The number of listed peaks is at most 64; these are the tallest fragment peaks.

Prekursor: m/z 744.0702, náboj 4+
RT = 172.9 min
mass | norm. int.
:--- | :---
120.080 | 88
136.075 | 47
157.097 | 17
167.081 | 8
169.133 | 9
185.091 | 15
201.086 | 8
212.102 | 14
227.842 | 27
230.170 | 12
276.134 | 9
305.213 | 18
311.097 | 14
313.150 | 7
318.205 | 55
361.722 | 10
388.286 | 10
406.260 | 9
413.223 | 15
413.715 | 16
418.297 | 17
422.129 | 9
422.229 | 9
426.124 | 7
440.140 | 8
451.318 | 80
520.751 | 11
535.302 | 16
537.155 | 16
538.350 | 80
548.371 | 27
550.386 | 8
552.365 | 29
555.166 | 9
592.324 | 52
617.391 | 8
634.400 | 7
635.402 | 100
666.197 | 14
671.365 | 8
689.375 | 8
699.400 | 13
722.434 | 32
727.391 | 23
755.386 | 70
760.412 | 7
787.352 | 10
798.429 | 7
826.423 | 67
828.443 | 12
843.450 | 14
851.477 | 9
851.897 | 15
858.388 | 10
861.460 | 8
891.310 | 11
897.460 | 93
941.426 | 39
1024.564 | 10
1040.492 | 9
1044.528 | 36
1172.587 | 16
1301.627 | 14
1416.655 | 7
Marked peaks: y1 +K[+304.2071] (451.32); y2 +S (538.35); y3 +P (635.40); y3++ (318.21); y4 +S (722.43); y4++ (361.72); y5 +E (851.48); b1 +[+304.2071]-T (406.26); b2 +E (535.30); b3 +G (592.32); b4 +Y (755.39); b5 +A (826.42); b6 +A (897.46); b7 +F (1044.53); b8 +Q (1172.59); b9 +E (1301.63); b10 +D (1416.66); y3-H2O (617.39); a4 (727.39); a5 (798.43); int. SP-CO (157.10); int. SP-H2O (167.08); int. SP (185.09); int. EA (201.09); int. FQ (276.13); immonium F (120.08); immonium Y (136.08); intact tag (305.21)
Suggested sequence: [+304.2071]-TEGYAAFQEDS[+79.9663]S[+79.9663]GDEAESPSK[+304.2071]
Probability correct: 99%
Other contenders: none
PTMs: a TMTpro tag on the N-terminus, phosphorylation on S11, phosphorylation on S12 and a TMTpro tag on K21 | Monoisotopic mass: 2972.2499 Da | Explained intensity: 68% | Backbone bonds with an ion: 15 of 20 | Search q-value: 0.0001 | From protein: RalA-binding protein 1 (RALBP1, Q15311) | Protein's organism: Homo sapiens | Observed mass: 2972.252 Da

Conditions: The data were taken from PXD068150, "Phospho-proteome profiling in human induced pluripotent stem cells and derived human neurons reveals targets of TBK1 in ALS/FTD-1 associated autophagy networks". The sample was obtained from Homo sapiens. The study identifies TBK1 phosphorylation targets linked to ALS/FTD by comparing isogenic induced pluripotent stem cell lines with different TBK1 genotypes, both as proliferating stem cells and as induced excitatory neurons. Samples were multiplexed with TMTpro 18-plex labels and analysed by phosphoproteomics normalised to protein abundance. The sample: method: TMTpro 18-plex, Orbitrap HCD MS2. Protein cleavage by trypsin. These are HCD spectra.